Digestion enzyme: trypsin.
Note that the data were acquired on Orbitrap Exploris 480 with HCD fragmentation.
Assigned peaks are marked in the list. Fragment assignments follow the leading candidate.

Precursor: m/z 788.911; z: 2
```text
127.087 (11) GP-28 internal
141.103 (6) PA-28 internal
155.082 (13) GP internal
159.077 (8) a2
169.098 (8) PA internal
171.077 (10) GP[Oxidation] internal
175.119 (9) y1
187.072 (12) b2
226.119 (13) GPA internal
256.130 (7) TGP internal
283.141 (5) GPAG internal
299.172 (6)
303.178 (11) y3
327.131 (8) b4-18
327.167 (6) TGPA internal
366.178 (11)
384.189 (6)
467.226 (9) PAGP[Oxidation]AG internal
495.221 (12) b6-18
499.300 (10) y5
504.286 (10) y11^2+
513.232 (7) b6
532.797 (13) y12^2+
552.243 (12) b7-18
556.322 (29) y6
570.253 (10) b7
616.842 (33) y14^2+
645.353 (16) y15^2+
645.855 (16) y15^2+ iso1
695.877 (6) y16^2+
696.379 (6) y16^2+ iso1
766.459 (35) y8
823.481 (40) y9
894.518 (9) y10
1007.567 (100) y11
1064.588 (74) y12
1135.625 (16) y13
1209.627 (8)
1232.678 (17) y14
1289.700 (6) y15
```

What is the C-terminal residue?
Arginine, symbol R.

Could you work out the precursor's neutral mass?
The m/z less the proton mass (1.00728), all multiplied by 2, is 1575.807 Da.

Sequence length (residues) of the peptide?
Its length is 18 residues.

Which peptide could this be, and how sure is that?
GETGPAGP[Oxidation]AGPIGPVGAR
How sure: 0.90
Other candidates: none

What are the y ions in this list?
y1, y3, y5, y6, y8, y9, y10, y11, y12, y13, y14, y15 and y16.